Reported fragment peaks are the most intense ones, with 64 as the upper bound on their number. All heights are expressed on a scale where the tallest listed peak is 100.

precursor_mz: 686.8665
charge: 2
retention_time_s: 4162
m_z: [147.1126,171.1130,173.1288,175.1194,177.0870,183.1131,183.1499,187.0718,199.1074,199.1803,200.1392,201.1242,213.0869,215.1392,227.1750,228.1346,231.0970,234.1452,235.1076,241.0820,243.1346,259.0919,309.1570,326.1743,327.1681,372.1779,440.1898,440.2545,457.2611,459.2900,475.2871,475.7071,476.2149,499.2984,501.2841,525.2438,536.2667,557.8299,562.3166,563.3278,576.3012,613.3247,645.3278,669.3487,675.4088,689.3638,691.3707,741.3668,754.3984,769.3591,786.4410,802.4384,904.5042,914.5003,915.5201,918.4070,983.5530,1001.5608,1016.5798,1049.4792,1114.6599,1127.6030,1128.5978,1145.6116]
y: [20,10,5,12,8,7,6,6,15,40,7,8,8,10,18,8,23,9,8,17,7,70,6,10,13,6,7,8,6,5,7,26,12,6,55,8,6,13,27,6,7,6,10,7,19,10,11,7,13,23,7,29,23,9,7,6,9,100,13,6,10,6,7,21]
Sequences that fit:
  EELPTQISSLQK 99%
Modifications: none
Chemical formula: C59H101N15O22
Precursor error: -4.4 ppm
Explained intensity: 53%
Bonds covered: 7 of 11
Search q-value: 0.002
Species: Cricetulus griseus
Observed mass: 1371.718 Da
Termini: one end was not made by the enzyme
Peak identities:
y1: 147.1126
internal PT-CO: 171.1130
internal IS-CO: 173.1288
internal IS-H2O: 183.1131
internal PT: 199.1074
internal IS: 201.1242
internal EL-CO: 215.1392
a2: 231.0970
b2-H2O: 241.0820
internal EL: 243.1346
b2: 259.0919
internal PTQ-H2O: 309.1570
internal PTQ: 327.1681
b3: 372.1779
y4: 475.2871
y9²⁺: 501.2841
y10²⁺: 557.8299
y5: 562.3166
y6: 675.4088
y7-NH3: 786.4410
y8: 904.5042
y9-H2O: 983.5530
y9: 1001.5608
y10: 1114.6599

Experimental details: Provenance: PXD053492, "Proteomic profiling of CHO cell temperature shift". In terms of species, the sample is from Cricetulus griseus. Sample details: strain: CHO-K1 (monoclonal antibody producing); material: cells; medium: SFM-II; treatment: 37 °C (no shift). Digested with trypsin. Instrument = Orbitrap Eclipse; fragmentation = HCD.